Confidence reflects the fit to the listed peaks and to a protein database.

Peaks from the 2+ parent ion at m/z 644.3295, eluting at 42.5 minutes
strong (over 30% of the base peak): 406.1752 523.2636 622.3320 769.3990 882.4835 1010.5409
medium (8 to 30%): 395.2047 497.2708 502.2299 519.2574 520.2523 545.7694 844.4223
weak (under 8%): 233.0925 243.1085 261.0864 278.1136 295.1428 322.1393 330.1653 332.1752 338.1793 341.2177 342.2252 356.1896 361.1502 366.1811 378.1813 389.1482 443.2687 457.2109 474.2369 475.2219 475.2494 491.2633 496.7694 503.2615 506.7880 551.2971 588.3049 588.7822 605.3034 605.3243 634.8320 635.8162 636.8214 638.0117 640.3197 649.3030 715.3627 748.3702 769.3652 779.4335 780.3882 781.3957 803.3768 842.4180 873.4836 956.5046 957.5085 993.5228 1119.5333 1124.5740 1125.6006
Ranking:
1. YNQLFVQGYR, 99%
Error: +2.9 ppm; Share of listed intensity explained: 70%; Bond coverage: 8 of 9; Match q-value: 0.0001; Residues whose order the peaks leave open: Y9-R10
Peak assignments: internal-NQ (243.11); b2-NH3 (261.09); b2 (278.11); y2 (338.18); a3 (378.18); b3-NH3 (389.15); y3 (395.20); b3 (406.18); a4 (491.26); b4-NH3 (502.23); internal-NQLF (503.26); b4 (519.26); y4 (523.26); y5-NH3 (605.30); y5 (622.33); precursor-NH3++ (635.82); b5-NH3 (649.30); b6-NH3 (748.37); y6 (769.40); y7 (882.48); y8-NH3 (993.52); y8 (1010.54); y9 (1124.57)

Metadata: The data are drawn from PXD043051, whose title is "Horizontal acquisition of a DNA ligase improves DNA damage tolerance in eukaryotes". Source species: Adineta vaga. Experimental condition: material: whole animal soluble protein extract. Digestion enzyme: trypsin. Instrument used: timsTOF Pro.